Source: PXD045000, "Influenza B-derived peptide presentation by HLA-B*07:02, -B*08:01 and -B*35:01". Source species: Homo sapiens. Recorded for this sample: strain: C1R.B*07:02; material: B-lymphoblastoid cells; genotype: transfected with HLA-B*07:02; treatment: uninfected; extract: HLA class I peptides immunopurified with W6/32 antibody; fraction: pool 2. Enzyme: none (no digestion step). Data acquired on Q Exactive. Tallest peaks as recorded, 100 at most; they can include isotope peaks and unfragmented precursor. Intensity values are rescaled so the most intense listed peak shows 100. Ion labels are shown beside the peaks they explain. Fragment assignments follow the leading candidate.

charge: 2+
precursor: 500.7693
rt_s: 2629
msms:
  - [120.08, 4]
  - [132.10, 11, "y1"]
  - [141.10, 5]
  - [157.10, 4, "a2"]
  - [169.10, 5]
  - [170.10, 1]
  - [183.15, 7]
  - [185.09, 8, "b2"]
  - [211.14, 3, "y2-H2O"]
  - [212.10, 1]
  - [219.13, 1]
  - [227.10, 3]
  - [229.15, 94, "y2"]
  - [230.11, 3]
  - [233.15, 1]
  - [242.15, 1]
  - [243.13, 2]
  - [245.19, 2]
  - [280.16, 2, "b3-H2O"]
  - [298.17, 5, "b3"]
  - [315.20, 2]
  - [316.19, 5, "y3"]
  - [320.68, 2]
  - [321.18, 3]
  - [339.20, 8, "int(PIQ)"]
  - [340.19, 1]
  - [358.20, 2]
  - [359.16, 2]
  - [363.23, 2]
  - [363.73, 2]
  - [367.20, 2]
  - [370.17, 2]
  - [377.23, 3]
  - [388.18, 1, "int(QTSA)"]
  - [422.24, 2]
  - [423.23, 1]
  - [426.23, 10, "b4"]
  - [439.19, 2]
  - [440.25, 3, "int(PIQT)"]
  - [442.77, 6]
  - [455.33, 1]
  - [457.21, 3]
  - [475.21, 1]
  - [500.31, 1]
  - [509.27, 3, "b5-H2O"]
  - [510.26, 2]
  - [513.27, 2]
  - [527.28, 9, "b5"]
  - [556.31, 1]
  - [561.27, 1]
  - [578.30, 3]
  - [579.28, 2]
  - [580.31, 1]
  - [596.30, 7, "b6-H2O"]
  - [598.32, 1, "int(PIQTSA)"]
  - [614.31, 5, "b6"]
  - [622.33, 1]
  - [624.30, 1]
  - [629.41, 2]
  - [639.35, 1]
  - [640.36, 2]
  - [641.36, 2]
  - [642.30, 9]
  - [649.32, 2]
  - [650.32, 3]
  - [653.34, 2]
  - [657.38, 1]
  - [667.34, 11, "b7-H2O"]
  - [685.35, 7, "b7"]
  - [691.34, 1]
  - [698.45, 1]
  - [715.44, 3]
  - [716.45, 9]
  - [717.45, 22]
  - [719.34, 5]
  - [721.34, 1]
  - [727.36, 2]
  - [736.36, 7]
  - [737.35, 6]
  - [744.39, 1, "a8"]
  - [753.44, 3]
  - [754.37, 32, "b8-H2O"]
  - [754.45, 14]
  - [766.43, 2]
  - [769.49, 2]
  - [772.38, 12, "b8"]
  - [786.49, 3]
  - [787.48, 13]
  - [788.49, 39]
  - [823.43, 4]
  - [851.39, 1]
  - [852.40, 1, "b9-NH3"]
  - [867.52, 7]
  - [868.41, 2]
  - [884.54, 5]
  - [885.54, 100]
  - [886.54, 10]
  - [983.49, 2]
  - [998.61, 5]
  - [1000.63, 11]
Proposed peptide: SPIQTSASPL [99%]
Modifications: none
Molecular formula: C43H73N11O16
Theoretical neutral mass: 999.5237 Da
Error: +0.4 ppm
Intensity explained: 38%
Backbone bonds with an ion: 8 of 9
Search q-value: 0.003
Order not shown by the fragments: S1-P2